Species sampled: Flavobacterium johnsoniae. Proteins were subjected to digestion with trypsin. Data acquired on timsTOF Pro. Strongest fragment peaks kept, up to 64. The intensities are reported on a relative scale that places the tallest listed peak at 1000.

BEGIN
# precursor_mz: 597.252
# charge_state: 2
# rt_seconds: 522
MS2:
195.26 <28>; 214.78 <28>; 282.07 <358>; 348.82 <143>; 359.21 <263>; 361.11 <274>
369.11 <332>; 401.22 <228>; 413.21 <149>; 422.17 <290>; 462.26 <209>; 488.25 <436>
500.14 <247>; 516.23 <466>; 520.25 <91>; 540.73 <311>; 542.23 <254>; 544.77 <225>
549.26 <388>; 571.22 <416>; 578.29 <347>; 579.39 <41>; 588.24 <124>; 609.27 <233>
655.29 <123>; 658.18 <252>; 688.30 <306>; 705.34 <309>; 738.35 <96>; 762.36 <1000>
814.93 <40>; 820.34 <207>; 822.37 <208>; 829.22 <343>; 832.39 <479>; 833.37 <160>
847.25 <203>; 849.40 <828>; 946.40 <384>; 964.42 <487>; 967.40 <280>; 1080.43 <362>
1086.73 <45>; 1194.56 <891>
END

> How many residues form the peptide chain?
Number of residues: 11.

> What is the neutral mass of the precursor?
The calculation (m/z − 1.00728) × 2 returns 1192.489 Da.

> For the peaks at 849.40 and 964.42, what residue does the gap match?
A difference of 115.02 is observed; it matches aspartate (D), residue mass 115.03.

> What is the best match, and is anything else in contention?
NDDSGQDDSLK (99%)

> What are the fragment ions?
  462.26 y4
  705.34 y6
  762.36 y7
  849.40 y8
  964.42 y9
  688.30 y6-NH3
  946.40 y9-H2O
  588.24 prec-H2O++

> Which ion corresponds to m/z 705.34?
It is y6 at m/z 705.34: the last 6 residues (QDDSLK), charge 1+.